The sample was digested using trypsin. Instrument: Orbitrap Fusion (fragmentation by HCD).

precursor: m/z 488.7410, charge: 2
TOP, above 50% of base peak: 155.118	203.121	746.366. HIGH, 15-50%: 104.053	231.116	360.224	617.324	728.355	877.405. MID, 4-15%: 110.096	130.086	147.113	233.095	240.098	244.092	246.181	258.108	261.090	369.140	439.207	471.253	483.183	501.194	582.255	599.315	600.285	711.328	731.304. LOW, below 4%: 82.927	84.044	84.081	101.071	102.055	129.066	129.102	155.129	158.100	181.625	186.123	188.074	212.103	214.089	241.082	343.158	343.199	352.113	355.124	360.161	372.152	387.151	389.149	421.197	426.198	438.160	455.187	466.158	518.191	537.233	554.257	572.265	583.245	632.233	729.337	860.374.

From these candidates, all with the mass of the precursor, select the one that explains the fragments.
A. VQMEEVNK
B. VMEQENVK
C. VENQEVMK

Result: B, VMEQENVK.

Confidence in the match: 99%
Interpreted peaks:
147.113 y(1)
246.181 y(2)
360.224 y(3)
617.324 y(5)
746.366 y(6)
877.405 y(7)
439.207 y(7)++
231.116 b(2)
360.161 b(3)
731.304 b(6)
129.102 y(1)-H2O
130.086 y(1)-NH3
343.199 y(3)-NH3
471.253 y(4)-H2O
599.315 y(5)-H2O
728.355 y(6)-H2O
729.337 y(6)-NH3
860.374 y(7)-NH3
203.121 a(2)
233.095 int. ME-CO
240.098 int. EQ-H2O
244.092 int. EN
258.108 int. EQ
261.090 int. ME
343.158 int. ENV
369.140 int. EQE-H2O
372.152 int. QEN
387.151 int. EQE
389.149 int. MEQ
501.194 int. EQEN
518.191 int. MEQE
84.044 immonium E-H2O
84.081 immonium K-NH3
101.071 immonium Q
102.055 immonium E
104.053 immonium M